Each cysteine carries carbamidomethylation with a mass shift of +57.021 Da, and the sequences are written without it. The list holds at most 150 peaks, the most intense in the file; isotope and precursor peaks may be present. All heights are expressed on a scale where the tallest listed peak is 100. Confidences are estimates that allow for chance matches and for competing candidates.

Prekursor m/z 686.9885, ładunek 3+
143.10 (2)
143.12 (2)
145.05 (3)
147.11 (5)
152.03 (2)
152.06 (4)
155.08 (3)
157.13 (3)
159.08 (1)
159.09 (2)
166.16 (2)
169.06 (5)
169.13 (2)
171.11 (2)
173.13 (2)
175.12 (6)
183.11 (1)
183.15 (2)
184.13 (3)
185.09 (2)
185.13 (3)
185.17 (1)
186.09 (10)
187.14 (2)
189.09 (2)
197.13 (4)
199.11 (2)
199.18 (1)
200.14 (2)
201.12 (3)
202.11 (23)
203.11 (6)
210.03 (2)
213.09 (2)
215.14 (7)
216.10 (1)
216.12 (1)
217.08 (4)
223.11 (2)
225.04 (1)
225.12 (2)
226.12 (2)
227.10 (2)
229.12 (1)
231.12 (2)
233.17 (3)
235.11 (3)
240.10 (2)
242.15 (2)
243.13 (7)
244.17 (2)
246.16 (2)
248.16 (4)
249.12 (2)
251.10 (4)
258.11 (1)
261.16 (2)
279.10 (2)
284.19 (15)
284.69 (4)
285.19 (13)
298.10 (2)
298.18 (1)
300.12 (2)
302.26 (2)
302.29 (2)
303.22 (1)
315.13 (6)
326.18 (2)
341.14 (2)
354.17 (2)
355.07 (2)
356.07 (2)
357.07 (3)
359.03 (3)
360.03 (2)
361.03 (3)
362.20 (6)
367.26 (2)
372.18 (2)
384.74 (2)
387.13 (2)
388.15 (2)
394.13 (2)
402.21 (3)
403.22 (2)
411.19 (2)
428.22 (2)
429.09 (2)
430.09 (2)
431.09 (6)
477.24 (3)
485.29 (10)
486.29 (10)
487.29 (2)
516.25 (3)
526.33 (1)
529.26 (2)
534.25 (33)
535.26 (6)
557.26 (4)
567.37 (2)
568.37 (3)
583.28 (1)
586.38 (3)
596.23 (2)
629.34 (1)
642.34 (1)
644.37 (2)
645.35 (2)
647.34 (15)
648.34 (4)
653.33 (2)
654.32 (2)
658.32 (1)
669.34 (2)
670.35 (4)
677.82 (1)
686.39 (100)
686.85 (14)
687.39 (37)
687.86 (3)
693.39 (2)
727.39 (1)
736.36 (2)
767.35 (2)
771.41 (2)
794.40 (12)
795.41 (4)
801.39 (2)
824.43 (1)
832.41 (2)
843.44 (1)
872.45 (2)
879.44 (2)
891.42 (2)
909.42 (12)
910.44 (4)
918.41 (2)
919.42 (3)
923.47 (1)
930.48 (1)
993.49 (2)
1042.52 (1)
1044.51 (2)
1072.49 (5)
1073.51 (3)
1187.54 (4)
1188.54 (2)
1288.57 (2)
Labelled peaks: 147.11 (y1); 248.16 (y2); 362.20 (y3); 477.24 (y4); 534.25 (y5); 647.34 (y6); 794.40 (y7); 909.42 (y8); 1072.49 (y9); 1187.54 (y10); 1288.57 (y11); 186.09 (b2); 315.13 (b3); 428.22 (b4); 557.26 (b5); 670.35 (b6); 872.45 (b8); 516.25 (y5-H2O); 629.34 (y6-H2O); 891.42 (y8-H2O); 169.06 (b2-NH3); 298.10 (b3-NH3); 411.19 (b4-NH3); 529.26 (a5); 642.34 (a6); 388.15 (int GDNT); 394.13 (int DYD); 535.26 (y5 13C); 648.34 (y6 13C); 795.41 (y7 13C); 1188.54 (y10 13C)
Putative peptide: GQELELTTDYDFLGDNTK (99%)
Modified residues: none | Theoretical neutral mass: 2057.9429 Da | Error: +0.4 ppm | Matched intensity: 26% | Bond coverage: 16 of 17 | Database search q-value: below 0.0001 | From protein: Pyruvate kinase (Esi_0349_0012, D7FYR2) | Residues: 111-128 | Species: Ectocarpus siliculosus | Observed mass: 2057.944 Da

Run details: This sample is of Ectocarpus siliculosus origin. Recorded for this sample: strain: Ec32; material: histones from isolated nuclei; extract: acid-extracted histones, SDS-PAGE gel band, protease digest. The peptides come from proteins digested with trypsin. Tandem mass spectra were obtained on Q Exactive HF-X by means of HCD fragmentation.